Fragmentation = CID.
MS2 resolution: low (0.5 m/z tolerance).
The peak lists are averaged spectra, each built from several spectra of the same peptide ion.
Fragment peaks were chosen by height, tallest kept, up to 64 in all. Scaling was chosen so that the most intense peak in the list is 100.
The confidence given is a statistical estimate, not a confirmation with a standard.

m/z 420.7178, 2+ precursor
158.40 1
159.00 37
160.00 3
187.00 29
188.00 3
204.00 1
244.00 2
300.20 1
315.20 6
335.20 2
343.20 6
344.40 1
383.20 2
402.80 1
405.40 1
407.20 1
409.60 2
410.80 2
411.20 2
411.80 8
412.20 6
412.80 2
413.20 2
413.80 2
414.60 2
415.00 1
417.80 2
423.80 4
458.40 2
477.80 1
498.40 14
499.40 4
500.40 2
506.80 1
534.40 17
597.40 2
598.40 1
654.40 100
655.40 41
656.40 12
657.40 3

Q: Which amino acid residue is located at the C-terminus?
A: Lysine (K)

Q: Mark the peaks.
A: 335.20 y3, 498.40 y4, 597.40 y5, 654.40 y6, 187.00 b2, 343.20 b4, 159.00 a2, 315.20 a4, 411.80 precursor-H2O++, 499.40 y4 13C, 598.40 y5 13C, 655.40 y6 13C

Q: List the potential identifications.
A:
1. SVGVYMGK (secure)

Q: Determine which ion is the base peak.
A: The signal at m/z 654.40 is annotated y6: the last 6 residues (GVYMGK), charge 1+.

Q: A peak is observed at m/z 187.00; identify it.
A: The ion b2 gives the peak at m/z 187.00; it corresponds to the first 2 residues (SV), charge 1+.

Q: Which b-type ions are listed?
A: b2 and b4.

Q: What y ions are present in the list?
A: y3, y4, y5 and y6.